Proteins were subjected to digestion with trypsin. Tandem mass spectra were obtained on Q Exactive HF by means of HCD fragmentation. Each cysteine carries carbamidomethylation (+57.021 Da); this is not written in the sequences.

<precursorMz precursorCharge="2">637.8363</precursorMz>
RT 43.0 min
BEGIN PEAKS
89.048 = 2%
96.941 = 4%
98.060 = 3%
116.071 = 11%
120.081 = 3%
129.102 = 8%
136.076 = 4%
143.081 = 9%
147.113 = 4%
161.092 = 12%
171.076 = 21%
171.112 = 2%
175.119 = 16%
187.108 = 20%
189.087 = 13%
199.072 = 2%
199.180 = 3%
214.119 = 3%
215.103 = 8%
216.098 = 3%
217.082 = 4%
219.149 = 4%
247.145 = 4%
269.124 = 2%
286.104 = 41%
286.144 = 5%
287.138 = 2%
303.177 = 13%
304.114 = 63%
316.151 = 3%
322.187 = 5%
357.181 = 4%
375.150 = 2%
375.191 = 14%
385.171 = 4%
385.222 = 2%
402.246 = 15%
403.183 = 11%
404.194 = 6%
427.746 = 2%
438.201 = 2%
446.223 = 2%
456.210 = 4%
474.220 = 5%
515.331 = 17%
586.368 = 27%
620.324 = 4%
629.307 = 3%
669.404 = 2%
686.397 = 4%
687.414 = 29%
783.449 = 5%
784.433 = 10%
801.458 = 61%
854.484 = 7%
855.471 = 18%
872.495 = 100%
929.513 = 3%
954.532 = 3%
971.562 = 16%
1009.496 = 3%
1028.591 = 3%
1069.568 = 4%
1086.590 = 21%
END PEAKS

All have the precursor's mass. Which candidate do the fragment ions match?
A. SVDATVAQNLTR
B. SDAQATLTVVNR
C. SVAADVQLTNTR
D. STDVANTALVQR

D
Matches among the b and y ions: 4 for A, 1 for B, 3 for C and 14 for D.

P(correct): 0.99
Annotated peaks:
- y1, 175.119
- y2, 303.177
- y3, 402.246
- y4, 515.331
- y5, 586.368
- y6, 687.414
- y7, 801.458
- y8, 872.495
- y9, 971.562
- y10, 1086.590
- b2, 189.087
- b3, 304.114
- b4, 403.183
- b5, 474.220
- y3-NH3, 385.222
- y6-H2O, 669.404
- y7-H2O, 783.449
- y7-NH3, 784.433
- y8-H2O, 854.484
- y8-NH3, 855.471
- y8-H2O++, 427.746
- y9-NH3, 954.532
- y10-NH3, 1069.568
- b2-H2O, 171.076
- b3-H2O, 286.104
- b4-H2O, 385.171
- b5-H2O, 456.210
- a2, 161.092
- a5, 446.223
- internal-VA, 171.112
- internal-DV-CO, 187.108
- internal-TD-H2O, 199.072
- internal-DV, 215.103
- internal-NT, 216.098
- internal-TD, 217.082
- internal-TDV, 316.151